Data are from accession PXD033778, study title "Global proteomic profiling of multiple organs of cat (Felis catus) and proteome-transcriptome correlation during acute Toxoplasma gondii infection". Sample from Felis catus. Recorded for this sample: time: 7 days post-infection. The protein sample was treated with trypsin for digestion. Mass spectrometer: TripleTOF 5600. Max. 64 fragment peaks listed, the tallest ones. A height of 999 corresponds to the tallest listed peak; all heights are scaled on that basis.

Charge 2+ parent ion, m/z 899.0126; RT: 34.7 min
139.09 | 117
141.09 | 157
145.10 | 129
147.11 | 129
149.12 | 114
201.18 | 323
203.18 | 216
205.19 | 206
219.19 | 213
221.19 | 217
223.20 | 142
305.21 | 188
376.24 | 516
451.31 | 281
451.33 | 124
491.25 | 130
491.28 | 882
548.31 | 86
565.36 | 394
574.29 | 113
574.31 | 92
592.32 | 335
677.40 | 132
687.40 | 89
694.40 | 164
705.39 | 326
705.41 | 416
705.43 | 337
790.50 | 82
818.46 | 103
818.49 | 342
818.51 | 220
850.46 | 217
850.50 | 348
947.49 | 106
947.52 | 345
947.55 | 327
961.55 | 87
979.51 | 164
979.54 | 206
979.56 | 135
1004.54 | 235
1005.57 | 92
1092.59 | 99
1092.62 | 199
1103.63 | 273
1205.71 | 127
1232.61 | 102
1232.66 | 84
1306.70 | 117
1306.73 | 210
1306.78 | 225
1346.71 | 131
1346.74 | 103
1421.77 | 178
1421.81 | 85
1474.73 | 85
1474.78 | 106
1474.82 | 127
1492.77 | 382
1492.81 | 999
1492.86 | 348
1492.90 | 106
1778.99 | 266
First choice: (+304.21)-ADTLLEGVENK(+304.21)
Reliability: firm, 99%
Also possible: none
Chemical formula: C64[13C]14H133N19[15N]2O26
Cleavages seen: 10 of 10
Protein match: Long-chain-fatty-acid--CoA ligase (ACSL1, A0ABI7X0R7)
Position in protein: 206-216
Precursor neutral mass: 1796.011 Da
Stretches of unproven order: none
Fragment matches:
intact tag: 305.21
b1: 376.24
y1: 451.33
b2: 491.28
y2: 565.36
b3-H2O: 574.31
b3: 592.32
b4-H2O: 687.40
y3: 694.40
b4: 705.41
a5: 790.50
b5: 818.49
y5: 850.50
b6: 947.55
y6: 979.54
b7: 1004.54
y7: 1092.62
b8: 1103.63
y8: 1205.71
b9: 1232.66
y9: 1306.73
b10: 1346.71
y10: 1421.77